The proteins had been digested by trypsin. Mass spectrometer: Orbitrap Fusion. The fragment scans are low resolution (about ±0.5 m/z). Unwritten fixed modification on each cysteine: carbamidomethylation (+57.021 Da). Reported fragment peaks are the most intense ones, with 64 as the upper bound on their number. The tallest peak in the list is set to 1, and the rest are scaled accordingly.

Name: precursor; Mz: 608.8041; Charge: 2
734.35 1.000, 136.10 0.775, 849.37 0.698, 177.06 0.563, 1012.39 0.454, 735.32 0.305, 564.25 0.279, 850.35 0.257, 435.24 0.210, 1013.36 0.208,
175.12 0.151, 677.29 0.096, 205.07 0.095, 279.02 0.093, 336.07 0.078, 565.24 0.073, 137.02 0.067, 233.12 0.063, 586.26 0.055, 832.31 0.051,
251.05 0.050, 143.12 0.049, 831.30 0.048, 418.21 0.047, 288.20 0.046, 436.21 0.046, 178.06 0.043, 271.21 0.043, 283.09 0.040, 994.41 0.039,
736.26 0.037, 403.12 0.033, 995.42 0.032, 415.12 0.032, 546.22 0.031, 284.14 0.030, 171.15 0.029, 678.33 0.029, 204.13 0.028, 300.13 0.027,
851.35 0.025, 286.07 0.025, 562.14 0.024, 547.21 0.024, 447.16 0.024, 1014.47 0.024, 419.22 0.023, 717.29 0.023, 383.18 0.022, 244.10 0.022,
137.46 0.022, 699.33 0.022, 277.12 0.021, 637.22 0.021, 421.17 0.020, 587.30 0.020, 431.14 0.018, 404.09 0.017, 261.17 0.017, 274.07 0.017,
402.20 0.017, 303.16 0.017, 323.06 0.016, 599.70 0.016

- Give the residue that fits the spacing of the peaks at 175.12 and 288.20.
  Measured gap 113.08 versus residue mass 113.08: a match to leucine or isoleucine (L/I).

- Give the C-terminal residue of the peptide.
  Arginine [R].

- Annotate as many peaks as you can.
  175.12: y1, 288.20: y2, 435.24: y3, 564.25: y4, 677.29: y5, 734.35: y6, 849.37: y7, 1012.39: y8, 205.07: b2, 271.21: y2-NH3, 418.21: y3-NH3, 546.22: y4-H2O, 717.29: y6-NH3, 831.30: y7-H2O, 832.31: y7-NH3, 994.41: y8-H2O, 177.06: a2, 136.10: imm Y, 436.21: y3 isotope, 565.24: y4 isotope, 678.33: y5 isotope, 735.32: y6 isotope, 850.35: y7 isotope, 1013.36: y8 isotope

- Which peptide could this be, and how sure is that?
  {"GFYDGLEFIR": 0.99}

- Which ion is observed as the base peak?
  Ion y6 is the peak at m/z 734.35: the last 6 residues (GLEFIR), charge 1+.

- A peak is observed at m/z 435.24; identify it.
  mz=435.24; ion=y3; description=the last 3 residues (FIR), charge 1+

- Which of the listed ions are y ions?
  y1, y2, y3, y4, y5, y6, y7 and y8.